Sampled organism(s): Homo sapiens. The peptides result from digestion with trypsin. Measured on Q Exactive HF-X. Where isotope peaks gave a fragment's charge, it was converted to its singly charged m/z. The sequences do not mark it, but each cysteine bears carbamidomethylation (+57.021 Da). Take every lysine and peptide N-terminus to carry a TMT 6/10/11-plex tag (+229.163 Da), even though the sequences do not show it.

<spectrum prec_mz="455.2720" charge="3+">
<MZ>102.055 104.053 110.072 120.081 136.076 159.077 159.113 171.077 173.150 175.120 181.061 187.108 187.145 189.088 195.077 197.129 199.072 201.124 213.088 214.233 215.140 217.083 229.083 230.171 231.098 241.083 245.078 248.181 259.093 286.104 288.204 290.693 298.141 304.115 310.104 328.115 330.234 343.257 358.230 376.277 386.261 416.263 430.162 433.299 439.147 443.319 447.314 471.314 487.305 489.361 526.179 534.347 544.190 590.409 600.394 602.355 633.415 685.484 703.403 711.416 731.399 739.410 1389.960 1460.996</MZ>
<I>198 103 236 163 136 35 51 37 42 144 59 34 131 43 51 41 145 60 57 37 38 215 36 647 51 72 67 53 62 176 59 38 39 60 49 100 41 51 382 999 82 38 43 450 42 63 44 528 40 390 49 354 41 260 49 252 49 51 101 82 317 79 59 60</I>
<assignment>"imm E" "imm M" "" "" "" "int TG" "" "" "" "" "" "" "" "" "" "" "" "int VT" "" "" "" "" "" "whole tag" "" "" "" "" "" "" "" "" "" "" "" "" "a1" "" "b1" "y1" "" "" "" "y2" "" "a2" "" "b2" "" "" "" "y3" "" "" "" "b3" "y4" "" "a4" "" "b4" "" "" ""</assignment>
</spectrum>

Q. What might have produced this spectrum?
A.
- QLMEVTGK: secure, 99%

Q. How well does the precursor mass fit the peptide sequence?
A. By calculation the m/z is 455.2722, which means an error of -0.4 ppm.

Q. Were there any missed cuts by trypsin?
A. No missed sites.

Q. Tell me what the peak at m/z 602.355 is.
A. mz=602.355; ion=b3; description=the first 3 residues (QLM), charge 1+